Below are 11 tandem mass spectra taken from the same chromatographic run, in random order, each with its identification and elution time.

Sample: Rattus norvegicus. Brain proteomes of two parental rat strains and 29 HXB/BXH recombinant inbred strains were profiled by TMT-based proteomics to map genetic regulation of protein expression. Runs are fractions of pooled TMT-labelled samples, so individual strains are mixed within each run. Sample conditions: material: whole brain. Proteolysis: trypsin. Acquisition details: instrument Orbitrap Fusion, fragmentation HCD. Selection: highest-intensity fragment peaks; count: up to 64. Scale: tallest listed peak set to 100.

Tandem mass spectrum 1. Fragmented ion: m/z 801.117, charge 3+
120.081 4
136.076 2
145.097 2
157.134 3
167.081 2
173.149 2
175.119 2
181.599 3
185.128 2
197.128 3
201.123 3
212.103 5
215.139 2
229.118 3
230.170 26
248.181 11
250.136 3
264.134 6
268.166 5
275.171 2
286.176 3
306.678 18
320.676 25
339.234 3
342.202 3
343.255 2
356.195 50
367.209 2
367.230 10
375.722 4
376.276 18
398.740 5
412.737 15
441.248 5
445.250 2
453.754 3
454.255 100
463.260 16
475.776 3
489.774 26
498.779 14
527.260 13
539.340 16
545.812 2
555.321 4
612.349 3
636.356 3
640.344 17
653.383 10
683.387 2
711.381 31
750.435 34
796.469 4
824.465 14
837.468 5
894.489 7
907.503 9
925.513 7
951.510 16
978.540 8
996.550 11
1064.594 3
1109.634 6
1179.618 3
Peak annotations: 376.28 -> y1 +K(tmt), 539.34 -> y2 +Y, 653.38 -> y3 +N, 750.44 -> y4 +P, 375.72 -> y4++, 837.47 -> y5 +S, 894.49 -> y6 +G, 951.51 -> y7 +G, 1064.59 -> y8 +L, 1179.62 -> y9 +D, 367.23 -> b1 +(tmt)-H, 527.26 -> b2 +C(cam), 264.13 -> b2++, 640.34 -> b3 +L, 320.68 -> b3++, 711.38 -> b4 +A, 356.20 -> b4++, 824.47 -> b5 +L, 412.74 -> b5++, 925.51 -> b6 +T, 463.26 -> b6++, 996.55 -> b7 +A, 498.78 -> b7++, 1109.63 -> b8 +L, 555.32 -> b8++, 636.36 -> y3-NH3, 367.21 -> y4-NH3++, 907.50 -> b6-H2O, 454.26 -> b6-H2O++, 978.54 -> b7-H2O, 489.77 -> b7-H2O++, 339.23 -> a1, 612.35 -> a3, 683.39 -> a4, 796.47 -> a5, 157.13 -> internal LA-CO, 185.13 -> internal LA, 197.13 -> internal LT-H2O, 201.12 -> internal LD-CO, 212.10 -> internal PN, 215.14 -> internal LT, 229.12 -> internal LD, 268.17 -> internal ALT-H2O, 286.18 -> internal ALT, 342.20 -> internal LLD, 136.08 -> immonium Y, 230.17 -> tag ion
Interpretation: (tmt)-HC(cam)LALTALLDLGGSPNYK(tmt)
Confidence: confident
Elution time: 54.2 minutes

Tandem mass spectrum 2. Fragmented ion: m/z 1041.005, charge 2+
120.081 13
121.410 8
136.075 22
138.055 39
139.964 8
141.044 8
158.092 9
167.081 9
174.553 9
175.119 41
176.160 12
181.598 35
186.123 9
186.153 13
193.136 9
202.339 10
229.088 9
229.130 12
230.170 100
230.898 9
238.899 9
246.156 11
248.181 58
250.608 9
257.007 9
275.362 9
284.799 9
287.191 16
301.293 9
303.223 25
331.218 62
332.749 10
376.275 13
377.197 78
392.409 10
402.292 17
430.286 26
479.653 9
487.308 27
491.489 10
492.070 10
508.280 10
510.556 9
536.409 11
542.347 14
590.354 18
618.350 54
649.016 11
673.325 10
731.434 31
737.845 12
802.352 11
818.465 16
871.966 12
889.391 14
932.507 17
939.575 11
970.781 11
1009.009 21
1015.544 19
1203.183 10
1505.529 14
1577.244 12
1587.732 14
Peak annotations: 175.12 -> y1 +R, 246.16 -> y2 +A, 377.20 -> y3 +M, 802.35 -> y6 +FYD, 889.39 -> y7 +S, 331.22 -> b1 +(tmt)-T, 430.29 -> b2 +V, 487.31 -> b3 +G, 618.35 -> b4 +M, 731.43 -> b5 +L, 818.47 -> b6 +S, 932.51 -> b7 +N, 158.09 -> y1-NH3, 229.13 -> y2-NH3, 1587.73 -> y14-CH4SO, 1015.54 -> b8-CH4SO, 303.22 -> a1, 402.29 -> a2, 590.35 -> a4, 1009.01 -> precursor-CH4SO++, 120.08 -> immonium F, 136.08 -> immonium Y, 230.17 -> tag ion
Interpretation: (tmt)-TVGMLSNM(ox)ISFYDMAR
Confidence: confident
Elution time: 51.7 minutes

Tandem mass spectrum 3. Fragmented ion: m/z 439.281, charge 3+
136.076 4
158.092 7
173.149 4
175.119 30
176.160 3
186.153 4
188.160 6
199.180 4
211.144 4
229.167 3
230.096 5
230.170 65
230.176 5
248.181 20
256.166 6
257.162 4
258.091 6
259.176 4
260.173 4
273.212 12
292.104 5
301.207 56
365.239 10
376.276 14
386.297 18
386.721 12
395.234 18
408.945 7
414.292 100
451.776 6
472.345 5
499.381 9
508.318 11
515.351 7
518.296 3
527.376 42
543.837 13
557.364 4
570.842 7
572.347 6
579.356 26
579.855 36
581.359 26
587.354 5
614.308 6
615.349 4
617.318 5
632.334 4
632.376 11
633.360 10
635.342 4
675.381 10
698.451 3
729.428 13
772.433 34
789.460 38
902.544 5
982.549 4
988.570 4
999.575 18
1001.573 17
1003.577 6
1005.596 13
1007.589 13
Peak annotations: 175.12 -> y1 +R, 789.46 -> y4 +PC(cam)K(tmt), 395.23 -> y4++, 902.54 -> y5 +I, 451.78 -> y5++, 508.32 -> y6++ +L, 301.21 -> b1 +(tmt)-A, 414.29 -> b2 +L, 527.38 -> b3 +I, 158.09 -> y1-NH3, 515.35 -> y2-NH3, 675.38 -> y3-NH3, 772.43 -> y4-NH3, 386.72 -> y4-NH3++, 273.21 -> a1, 386.30 -> a2, 499.38 -> a3, 211.14 -> internal IP, 230.10 -> internal PC(cam)-CO, 258.09 -> internal PC(cam), 518.30 -> internal C(cam)K(tmt), 615.35 -> internal PC(cam)K(tmt), 230.17 -> tag ion
Interpretation: (tmt)-ALIPC(cam)K(tmt)R
Confidence: probable
Elution time: 21.7 minutes

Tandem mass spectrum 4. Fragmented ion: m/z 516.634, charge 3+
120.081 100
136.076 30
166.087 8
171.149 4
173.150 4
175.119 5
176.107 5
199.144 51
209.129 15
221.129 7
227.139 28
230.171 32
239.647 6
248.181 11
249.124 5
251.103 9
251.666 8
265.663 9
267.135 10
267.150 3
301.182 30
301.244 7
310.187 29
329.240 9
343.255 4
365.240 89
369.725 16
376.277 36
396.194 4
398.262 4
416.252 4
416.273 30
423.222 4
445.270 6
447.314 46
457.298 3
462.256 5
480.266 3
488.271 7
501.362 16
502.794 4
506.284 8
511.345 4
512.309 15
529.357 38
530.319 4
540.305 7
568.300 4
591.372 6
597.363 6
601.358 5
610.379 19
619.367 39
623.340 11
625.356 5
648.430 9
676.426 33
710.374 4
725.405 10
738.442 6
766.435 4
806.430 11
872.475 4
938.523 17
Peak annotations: 376.28 -> y1 +K(tmt), 447.31 -> y2 +A, 610.38 -> y3 +Y, 725.41 -> y4 +D, 872.48 -> y5 +F, 329.24 -> b1 +(tmt)-V, 416.27 -> b2 +S, 529.36 -> b3 +I, 676.43 -> b4 +F, 938.52 -> b6 +FD, 398.26 -> b2-H2O, 511.35 -> b3-H2O, 301.24 -> a1, 501.36 -> a3, 648.43 -> a4, 120.08 -> immonium F, 136.08 -> immonium Y, 230.17 -> tag ion
Interpretation: (tmt)-VSIFFDYAK(tmt)
Confidence: confident
Elution time: 53.8 minutes

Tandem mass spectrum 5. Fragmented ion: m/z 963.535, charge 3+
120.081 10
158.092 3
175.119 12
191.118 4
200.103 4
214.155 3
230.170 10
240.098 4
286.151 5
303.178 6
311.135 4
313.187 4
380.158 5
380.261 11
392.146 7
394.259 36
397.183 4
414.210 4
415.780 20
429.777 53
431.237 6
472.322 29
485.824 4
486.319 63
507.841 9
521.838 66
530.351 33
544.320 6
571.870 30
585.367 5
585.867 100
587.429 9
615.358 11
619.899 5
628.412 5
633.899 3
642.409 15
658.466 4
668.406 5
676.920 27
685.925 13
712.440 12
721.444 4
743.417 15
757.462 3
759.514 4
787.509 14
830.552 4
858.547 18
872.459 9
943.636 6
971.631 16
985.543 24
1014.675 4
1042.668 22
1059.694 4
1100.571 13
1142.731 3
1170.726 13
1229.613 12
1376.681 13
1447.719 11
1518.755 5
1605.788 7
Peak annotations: 175.12 -> y1 +R, 303.18 -> y2 +Q, 431.24 -> y3 +Q, 544.32 -> y4 +L, 615.36 -> y5 +A, 743.42 -> y6 +Q, 872.46 -> y7 +E, 985.54 -> y8 +L, 1100.57 -> y9 +D, 1229.61 -> y10 +E, 1376.68 -> y11 +F, 1447.72 -> y12 +A, 1518.76 -> y13 +A, 1605.79 -> y14 +S, 587.43 -> b1 +(tmt)-K(tmt), 658.47 -> b2 +A, 787.51 -> b3 +E, 394.26 -> b3++, 858.55 -> b4 +A, 429.78 -> b4++, 971.63 -> b5 +L, 486.32 -> b5++, 1042.67 -> b6 +A, 521.84 -> b6++, 1170.73 -> b7 +Q, 585.87 -> b7++, 642.41 -> b8++ +I, 685.93 -> b9++ +S, 721.44 -> b10++ +A, 158.09 -> y1-NH3, 286.15 -> y2-NH3, 414.21 -> y3-NH3, 633.90 -> b8-NH3++, 676.92 -> b9-H2O++, 712.44 -> b10-H2O++, 759.51 -> a3, 830.55 -> a4, 943.64 -> a5, 1014.68 -> a6, 1142.73 -> a7, 200.10 -> internal AQ, 313.19 -> internal LAQ, 392.15 -> internal FED, 120.08 -> immonium F, 230.17 -> tag ion
Interpretation: (tmt)-K(tmt)AEALAQISAAFEDLEQALQQR
Confidence: confident
Elution time: 64.6 minutes

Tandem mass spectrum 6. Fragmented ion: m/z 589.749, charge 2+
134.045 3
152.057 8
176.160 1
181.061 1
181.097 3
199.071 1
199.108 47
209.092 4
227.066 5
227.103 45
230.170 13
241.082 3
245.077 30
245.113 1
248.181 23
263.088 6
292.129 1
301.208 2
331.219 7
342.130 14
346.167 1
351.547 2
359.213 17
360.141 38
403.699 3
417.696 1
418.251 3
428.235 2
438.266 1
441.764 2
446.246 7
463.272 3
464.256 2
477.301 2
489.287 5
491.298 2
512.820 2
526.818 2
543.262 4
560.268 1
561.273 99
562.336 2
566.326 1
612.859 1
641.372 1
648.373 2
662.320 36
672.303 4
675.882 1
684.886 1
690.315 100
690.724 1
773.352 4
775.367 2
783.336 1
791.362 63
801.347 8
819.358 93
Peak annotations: 134.05 -> y1 +D, 263.09 -> y2 +E, 360.14 -> y3 +P, 359.21 -> b1 +(tmt)-E, 446.25 -> b2 +S, 561.27 -> b3 +D, 690.32 -> b4 +E, 819.36 -> b5 +E, 245.08 -> y2-H2O, 342.13 -> y3-H2O, 428.24 -> b2-H2O, 543.26 -> b3-H2O, 672.30 -> b4-H2O, 801.35 -> b5-H2O, 331.22 -> a1, 418.25 -> a2, 662.32 -> a4, 791.36 -> a5, 199.11 -> internal EP-CO, 209.09 -> internal EP-H2O, 227.10 -> internal EP, 230.17 -> tag ion
Interpretation: (tmt)-ESDEEPED
Confidence: confident
Elution time: 14.2 minutes

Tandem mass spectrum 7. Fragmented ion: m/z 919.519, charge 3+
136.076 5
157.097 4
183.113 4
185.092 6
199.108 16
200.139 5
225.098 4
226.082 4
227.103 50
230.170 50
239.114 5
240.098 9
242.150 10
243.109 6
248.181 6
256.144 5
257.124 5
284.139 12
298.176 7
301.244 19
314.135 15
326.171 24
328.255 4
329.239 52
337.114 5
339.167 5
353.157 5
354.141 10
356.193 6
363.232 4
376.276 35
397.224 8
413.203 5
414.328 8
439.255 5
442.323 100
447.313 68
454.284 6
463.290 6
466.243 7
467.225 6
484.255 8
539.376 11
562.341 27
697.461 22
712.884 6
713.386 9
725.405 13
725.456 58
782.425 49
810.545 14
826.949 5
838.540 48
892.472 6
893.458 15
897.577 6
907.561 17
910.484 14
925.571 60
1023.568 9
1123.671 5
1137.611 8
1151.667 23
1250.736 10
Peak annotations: 376.28 -> y1 +K(tmt), 447.31 -> y2 +A, 562.34 -> y3 +D, 725.41 -> y4 +Y, 782.43 -> y5 +G, 910.48 -> y6 +Q, 1023.57 -> y7 +L, 1137.61 -> y8 +N, 329.24 -> b1 +(tmt)-V, 442.32 -> b2 +L, 539.38 -> b3 +P, 725.46 -> b4 +W, 838.54 -> b5 +L, 925.57 -> b6 +S, 1151.67 -> b8 +PE, 1250.74 -> b9 +V, 892.47 -> y6-H2O, 893.46 -> y6-NH3, 907.56 -> b6-H2O, 301.24 -> a1, 414.33 -> a2, 697.46 -> a4, 810.55 -> a5, 897.58 -> a6, 1123.67 -> a8, 157.10 -> internal SP-CO, 185.09 -> internal SP, 199.11 -> internal PE-CO, 227.10 -> internal PE, 242.15 -> internal LQ, 243.11 -> internal QN, 256.14 -> internal PW-CO, 257.12 -> internal QQ, 284.14 -> internal PW, 298.18 -> internal LSP, 314.14 -> internal SPE, 326.17 -> internal PEV, 356.19 -> internal QNL, 397.22 -> internal LPW, 413.20 -> internal SPEV, 439.26 -> internal PEVL, 484.26 -> internal PWLS, 136.08 -> immonium Y, 230.17 -> tag ion
Interpretation: (tmt)-VLPWLSPEVLQQNLQGYDAK(tmt)
Confidence: confident
Elution time: 63.5 minutes

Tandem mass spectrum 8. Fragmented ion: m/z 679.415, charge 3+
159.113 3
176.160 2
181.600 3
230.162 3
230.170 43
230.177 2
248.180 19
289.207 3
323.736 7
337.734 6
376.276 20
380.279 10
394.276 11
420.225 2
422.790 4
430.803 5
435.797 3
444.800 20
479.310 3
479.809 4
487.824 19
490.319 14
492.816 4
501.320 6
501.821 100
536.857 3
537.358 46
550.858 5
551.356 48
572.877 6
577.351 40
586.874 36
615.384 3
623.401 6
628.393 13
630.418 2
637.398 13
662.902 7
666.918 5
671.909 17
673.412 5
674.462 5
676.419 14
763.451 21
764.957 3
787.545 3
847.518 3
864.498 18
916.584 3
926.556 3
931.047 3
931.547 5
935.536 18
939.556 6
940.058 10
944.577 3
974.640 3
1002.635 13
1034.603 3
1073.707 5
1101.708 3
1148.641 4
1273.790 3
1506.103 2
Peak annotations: 376.28 -> y1 +K(tmt), 490.32 -> y2 +N, 577.35 -> y3 +S, 676.42 -> y4 +V, 763.45 -> y5 +S, 864.50 -> y6 +T, 935.54 -> y7 +A, 1034.60 -> y8 +V, 1148.64 -> y9 +N, 674.46 -> b2 +(tmt)-SK(tmt), 337.73 -> b2++, 787.55 -> b3 +L, 394.28 -> b3++, 444.80 -> b4++ +T, 1002.64 -> b5 +N, 501.82 -> b5++, 1101.71 -> b6 +V, 551.36 -> b6++, 586.87 -> b7++ +A, 1273.79 -> b8 +T, 637.40 -> b8++, 435.80 -> b4-H2O++, 492.82 -> b5-H2O++, 628.39 -> b8-H2O++, 671.91 -> b9-H2O++, 764.96 -> b11-H2O++, 289.21 -> a1, 974.64 -> a5, 1073.71 -> a6, 673.41 -> precursor-H2O+++, 230.17 -> tag ion
Interpretation: (tmt)-SK(tmt)LTNVATSVSNK(tmt)
Confidence: confident
Elution time: 28.5 minutes

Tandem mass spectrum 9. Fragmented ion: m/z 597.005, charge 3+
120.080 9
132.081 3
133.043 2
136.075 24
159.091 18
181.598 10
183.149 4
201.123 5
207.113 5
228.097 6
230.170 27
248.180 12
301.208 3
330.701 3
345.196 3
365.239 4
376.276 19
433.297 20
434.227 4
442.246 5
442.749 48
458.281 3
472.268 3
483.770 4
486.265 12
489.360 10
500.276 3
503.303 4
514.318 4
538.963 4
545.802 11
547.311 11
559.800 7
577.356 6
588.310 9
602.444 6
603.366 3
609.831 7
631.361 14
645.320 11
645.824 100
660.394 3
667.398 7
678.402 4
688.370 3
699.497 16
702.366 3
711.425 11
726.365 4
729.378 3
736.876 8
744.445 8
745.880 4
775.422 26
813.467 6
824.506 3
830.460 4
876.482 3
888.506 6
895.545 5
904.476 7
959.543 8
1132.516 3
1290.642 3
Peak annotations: 376.28 -> y1 +K(tmt), 433.30 -> y2 +G, 667.40 -> y4 +AY, 830.46 -> y5 +Y, 434.23 -> b2 +(tmt)-GM(ox), 547.31 -> b3 +L, 660.39 -> b4 +L, 775.42 -> b5 +D, 888.51 -> b6 +L, 959.54 -> b7 +A, 711.43 -> b5-CH4SO, 824.51 -> b6-CH4SO, 895.55 -> b7-CH4SO, 136.08 -> immonium Y, 230.17 -> tag ion
Interpretation: (tmt)-GM(ox)LLDLAYAYGK(tmt)
Confidence: confident
Elution time: 51.5 minutes

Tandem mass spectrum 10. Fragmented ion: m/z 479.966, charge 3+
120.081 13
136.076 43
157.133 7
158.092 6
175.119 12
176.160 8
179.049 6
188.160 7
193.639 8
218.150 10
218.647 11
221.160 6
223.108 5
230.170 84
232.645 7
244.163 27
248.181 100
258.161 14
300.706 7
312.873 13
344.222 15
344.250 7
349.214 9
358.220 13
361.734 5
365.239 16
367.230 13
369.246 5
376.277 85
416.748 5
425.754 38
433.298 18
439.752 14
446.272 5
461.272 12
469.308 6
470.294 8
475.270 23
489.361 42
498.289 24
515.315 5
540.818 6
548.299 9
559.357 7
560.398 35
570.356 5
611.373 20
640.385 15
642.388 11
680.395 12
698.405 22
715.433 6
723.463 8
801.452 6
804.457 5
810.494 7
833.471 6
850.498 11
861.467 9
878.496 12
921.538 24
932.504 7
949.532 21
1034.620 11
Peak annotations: 376.28 -> y1 +K(tmt), 489.36 -> y2 +I, 560.40 -> y3 +A, 723.46 -> y4 +Y, 810.49 -> y5 +S, 193.64 -> b1++ +(tmt)-R, 515.32 -> b2 +E, 258.16 -> b2++, 715.43 -> b4 +IS, 358.22 -> b4++, 878.50 -> b5 +Y, 439.75 -> b5++, 949.53 -> b6 +A, 475.27 -> b6++, 1034.62 -> y7-H2O, 498.29 -> b2-NH3, 611.37 -> b3-NH3, 698.41 -> b4-NH3, 349.21 -> b4-H2O++, 861.47 -> b5-NH3, 932.50 -> b6-NH3, 850.50 -> a5, 921.54 -> a6, 136.08 -> immonium Y, 230.17 -> tag ion
Interpretation: (tmt)-REISYAIK(tmt)
Confidence: confident
Elution time: 23.9 minutes

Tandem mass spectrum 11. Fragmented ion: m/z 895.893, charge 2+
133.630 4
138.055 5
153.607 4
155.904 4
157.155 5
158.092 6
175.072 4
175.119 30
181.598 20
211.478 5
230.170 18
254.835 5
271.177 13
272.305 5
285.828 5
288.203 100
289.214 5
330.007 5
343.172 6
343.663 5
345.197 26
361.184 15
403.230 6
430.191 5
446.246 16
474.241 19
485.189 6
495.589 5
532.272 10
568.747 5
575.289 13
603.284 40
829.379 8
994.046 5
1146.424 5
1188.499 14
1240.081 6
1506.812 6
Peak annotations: 175.12 -> y1 +R, 288.20 -> y2 +L, 403.23 -> y3 +D, 532.27 -> y4 +E, 1188.50 -> y10, 345.20 -> b1 +(tmt)-D, 474.24 -> b2 +E, 603.28 -> b3 +E, 829.38 -> b5 +PE, 158.09 -> y1-NH3, 271.18 -> y2-NH3, 343.66 -> y6-H2O++, 446.25 -> a2, 575.29 -> a3, 485.19 -> internal EEPE, 230.17 -> tag ion
Interpretation: (tmt)-DEEPEEEGDEDLR
Confidence: confident
Elution time: 21.3 minutes